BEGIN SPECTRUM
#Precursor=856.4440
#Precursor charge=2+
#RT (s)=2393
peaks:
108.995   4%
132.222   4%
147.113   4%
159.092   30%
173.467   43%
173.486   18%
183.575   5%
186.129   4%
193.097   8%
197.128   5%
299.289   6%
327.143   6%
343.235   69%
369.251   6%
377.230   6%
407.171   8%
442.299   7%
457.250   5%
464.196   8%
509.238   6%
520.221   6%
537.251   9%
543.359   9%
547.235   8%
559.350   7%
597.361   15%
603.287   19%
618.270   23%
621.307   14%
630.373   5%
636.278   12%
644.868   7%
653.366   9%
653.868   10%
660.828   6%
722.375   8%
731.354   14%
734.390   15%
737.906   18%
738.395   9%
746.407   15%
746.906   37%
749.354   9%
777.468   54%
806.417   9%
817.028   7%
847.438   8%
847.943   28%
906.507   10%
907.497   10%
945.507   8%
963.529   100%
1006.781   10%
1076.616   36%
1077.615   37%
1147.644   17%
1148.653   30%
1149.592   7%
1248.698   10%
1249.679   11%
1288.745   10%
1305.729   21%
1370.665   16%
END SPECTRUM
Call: GYWGTALGEPHTVPVK
Est. probability: 99%
Modifications: none
Molecular formula: C80H118N20O22
Mass error: +0.3 ppm
Intensity explained: 59%
Bond coverage: 12 of 15
Source protein: Small ribosomal subunit protein uS5 (rps2, B6K6X5)
Residues: 137-152
Precursor neutral mass: 1710.873 Da
Order not shown by the fragments: G1-Y2, P10-H11, P14-V15
Fragment matches:
y1 147.113
y3 343.235
y4 442.299
y5 543.359
y7 777.468
y8 906.507
y9 963.529
y10 1076.616
y11 1147.644
y12 1248.698
y13 1305.729
y13(2+) 653.366
y14(2+) 746.407
b3 407.171
b4 464.196
b6 636.278
b7 749.354
y9-H2O 945.507
b5-H2O 547.235
b6-H2O 618.270
b7-H2O 731.354
a2 193.097
p-H2O(2+) 847.438
p-NH3(2+) 847.943
internal VP 197.128
Imm-W 159.092
y13(2+) 13C 653.868
y10 13C 1077.615

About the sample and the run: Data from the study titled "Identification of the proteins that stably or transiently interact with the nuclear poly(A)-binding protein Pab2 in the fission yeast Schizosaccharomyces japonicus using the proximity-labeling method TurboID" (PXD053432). The sample analysed here came from Schizosaccharomyces japonicus. Conditions of this sample: material: vegetative cells; genotype: parental strain (untagged); treatment: no bait (parental control); extract: streptavidin enrichment of biotinylated proteins. Digestion: trypsin. The mass spectrometer used was Orbitrap Fusion, with HCD as the fragmentation method.